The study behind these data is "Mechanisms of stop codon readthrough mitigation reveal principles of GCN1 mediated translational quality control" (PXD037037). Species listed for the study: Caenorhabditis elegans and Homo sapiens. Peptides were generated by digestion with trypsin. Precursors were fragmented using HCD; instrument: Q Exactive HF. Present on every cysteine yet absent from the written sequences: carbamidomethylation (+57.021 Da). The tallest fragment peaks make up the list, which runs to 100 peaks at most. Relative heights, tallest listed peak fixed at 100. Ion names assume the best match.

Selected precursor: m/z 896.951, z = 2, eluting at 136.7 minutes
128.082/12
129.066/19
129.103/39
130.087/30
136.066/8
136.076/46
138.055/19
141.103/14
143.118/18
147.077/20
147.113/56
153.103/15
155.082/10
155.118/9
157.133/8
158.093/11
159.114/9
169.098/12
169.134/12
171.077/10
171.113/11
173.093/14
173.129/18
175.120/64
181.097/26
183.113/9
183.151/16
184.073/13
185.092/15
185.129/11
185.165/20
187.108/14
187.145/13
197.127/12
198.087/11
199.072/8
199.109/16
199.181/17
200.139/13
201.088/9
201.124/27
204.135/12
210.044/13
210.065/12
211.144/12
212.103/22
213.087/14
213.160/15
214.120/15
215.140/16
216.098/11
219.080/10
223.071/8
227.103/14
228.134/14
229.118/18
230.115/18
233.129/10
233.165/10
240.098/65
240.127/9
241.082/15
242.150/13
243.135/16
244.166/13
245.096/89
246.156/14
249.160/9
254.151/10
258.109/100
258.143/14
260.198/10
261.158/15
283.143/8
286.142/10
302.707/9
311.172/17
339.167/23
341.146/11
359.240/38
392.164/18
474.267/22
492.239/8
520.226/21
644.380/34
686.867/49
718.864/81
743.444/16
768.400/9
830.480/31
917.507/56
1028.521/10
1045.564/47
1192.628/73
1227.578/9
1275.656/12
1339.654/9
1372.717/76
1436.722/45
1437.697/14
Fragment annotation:
175.120  y1
246.156  y2
359.240  y3
474.267  y4
644.380  y6
743.444  y7
830.480  y8
917.507  y9
1045.564  y10
1192.628  y11
1436.722  y13
718.864  y13^2
768.400  y14^2
258.109  b2
158.093  y1-17
1372.717  y13-64
686.867  y13-64^2
240.098  b2-18
241.082  b2-17
339.167  b3-18
230.115  a2
258.143  SVA internal
286.142  AVD internal
392.164  PM(ox)F internal
520.226  PM(ox)FQ internal
Candidate sequences:
* EQVPM(ox)FQSSVAVDLAR | 99%
Mods: oxidation on M5
Intensity explained: 45%
Source protein: 2-hydroxyacyl-CoA lyase 2 (T26C12.1, O61856)
Organism: Caenorhabditis elegans
Precursor neutral mass: 1791.887 Da
Residues whose order the peaks leave open: E1-Q2, P4-M5, A11-V12